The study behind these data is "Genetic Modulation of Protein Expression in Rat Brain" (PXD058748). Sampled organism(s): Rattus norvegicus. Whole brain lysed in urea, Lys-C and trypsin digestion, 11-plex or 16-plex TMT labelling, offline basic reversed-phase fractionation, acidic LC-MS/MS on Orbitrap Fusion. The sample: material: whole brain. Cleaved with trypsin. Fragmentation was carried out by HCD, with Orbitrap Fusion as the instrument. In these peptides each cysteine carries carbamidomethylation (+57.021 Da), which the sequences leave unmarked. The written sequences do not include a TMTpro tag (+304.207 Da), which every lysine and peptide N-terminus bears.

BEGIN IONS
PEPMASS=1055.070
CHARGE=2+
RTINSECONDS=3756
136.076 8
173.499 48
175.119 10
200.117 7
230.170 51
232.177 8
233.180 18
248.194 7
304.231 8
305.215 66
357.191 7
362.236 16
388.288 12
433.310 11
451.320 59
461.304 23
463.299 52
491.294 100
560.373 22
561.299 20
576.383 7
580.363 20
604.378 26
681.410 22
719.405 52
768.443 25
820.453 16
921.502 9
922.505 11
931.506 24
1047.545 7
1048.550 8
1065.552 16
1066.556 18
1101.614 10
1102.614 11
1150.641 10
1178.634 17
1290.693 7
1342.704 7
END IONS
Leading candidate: WIDTTSGIYSTEK
Confidence in the match: very high
Mods: only the fixed ones
Formula: C83[13C]14H151N17[15N]4O30
Calculated mass: 2108.1287 Da
Matched intensity: 68%
Bond coverage: 12 of 12
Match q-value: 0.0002
Observed mass: 2108.125 Da
Order taken from the database: none
Identified fragments:
136.076 → immonium Y
305.215 → whole tag
433.310 → y(1)-H2O
451.320 → y(1)
463.299 → a(1)
491.294 → b(1)
576.383 → a(2)
580.363 → y(2)
604.378 → b(2)
681.410 → y(3)
719.405 → b(3)
768.443 → y(4)
820.453 → b(4)
921.502 → b(5)
931.506 → y(5)
1047.545 → b(7)-H2O
1048.550 → b(7)-H2O isotope
1065.552 → b(7)
1066.556 → b(7) isotope
1101.614 → y(7)
1102.614 → y(7) isotope
1150.641 → a(8)
1178.634 → b(8)